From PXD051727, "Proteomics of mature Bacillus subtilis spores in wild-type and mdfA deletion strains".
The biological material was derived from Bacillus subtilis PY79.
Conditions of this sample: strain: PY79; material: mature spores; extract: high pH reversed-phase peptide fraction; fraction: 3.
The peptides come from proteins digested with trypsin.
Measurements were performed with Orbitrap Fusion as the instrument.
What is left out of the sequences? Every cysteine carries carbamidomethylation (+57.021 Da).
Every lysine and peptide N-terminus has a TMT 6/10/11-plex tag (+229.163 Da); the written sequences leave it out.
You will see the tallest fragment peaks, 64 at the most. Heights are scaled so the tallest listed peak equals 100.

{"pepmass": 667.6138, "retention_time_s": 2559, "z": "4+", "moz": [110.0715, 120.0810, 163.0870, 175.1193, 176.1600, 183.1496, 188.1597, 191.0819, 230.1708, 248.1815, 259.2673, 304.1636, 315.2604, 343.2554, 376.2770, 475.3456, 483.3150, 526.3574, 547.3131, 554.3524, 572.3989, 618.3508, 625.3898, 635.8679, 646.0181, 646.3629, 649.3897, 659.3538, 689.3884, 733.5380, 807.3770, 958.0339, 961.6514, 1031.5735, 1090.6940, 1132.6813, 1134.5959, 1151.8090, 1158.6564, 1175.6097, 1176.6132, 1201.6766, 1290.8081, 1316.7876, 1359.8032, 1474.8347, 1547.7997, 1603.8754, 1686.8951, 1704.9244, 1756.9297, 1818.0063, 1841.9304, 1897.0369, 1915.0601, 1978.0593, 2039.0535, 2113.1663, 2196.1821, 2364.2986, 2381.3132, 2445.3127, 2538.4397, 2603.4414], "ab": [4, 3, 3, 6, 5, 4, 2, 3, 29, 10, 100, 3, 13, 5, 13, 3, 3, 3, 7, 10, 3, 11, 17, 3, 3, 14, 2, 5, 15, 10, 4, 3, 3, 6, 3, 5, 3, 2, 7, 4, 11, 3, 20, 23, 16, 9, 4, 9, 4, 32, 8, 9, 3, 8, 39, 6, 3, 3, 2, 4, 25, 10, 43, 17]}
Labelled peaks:
ion	m/z
y(1)	175.1193
cleaved tag	230.1708
a(1)	315.2604
b(1)	343.2554
b(3)-CH4SO	483.3150
b(3)	547.3131
b(4)-CH4SO	554.3524
b(4)	618.3508
b(5)-CH4SO	625.3898
b(5)	689.3884
y(7)-CH4SO	1359.8032
y(8)-CH4SO	1474.8347
y(9)-CH4SO	1603.8754
y(10)-CH4SO	1704.9244
y(11)-CH4SO	1818.0063
y(12)-CH4SO	1915.0601
Top hit: IM[Oxidation]GAAPITEDEEKEM[Oxidation]KR [probable]
Matched intensity: 35%
Bond coverage: 5 of 16
Species: Bacillus subtilis
Residues whose order the peaks leave open: M2-G3, P6-K16